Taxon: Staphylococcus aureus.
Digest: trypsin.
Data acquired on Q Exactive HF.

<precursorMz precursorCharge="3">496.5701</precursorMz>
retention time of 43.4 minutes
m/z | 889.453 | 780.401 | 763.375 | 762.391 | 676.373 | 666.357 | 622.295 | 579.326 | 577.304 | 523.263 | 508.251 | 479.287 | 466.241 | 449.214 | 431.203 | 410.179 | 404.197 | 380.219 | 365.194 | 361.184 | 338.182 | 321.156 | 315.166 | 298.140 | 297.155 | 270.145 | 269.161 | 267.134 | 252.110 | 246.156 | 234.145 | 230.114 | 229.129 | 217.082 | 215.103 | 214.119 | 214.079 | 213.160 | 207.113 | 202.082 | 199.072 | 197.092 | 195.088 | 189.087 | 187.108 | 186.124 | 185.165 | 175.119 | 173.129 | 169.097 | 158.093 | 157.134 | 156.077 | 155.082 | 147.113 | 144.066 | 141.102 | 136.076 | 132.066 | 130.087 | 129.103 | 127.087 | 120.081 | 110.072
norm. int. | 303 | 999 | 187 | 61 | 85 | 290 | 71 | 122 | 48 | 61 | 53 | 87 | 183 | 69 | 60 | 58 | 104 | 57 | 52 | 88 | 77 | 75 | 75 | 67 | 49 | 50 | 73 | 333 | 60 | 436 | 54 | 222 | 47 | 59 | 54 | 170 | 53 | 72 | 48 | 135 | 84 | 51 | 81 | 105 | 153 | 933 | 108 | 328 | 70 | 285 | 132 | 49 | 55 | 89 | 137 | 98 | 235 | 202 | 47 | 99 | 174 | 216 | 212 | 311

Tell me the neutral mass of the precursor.
Evaluating 3 × (m/z − 1.00728) gives 1486.688 Da.

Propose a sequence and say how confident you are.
{"TNHGLTNQNFDAR": "high"}

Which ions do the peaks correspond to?
y1 = 175.119, y2 = 246.156, y3 = 361.184, y4 = 508.251, y5 = 622.295, b4 = 410.179, b5 = 523.263, y1-NH3 = 158.093, y2-NH3 = 229.129, b2-NH3 = 199.072, Imm-H = 110.072, Imm-F = 120.081

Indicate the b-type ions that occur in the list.
b4 and b5.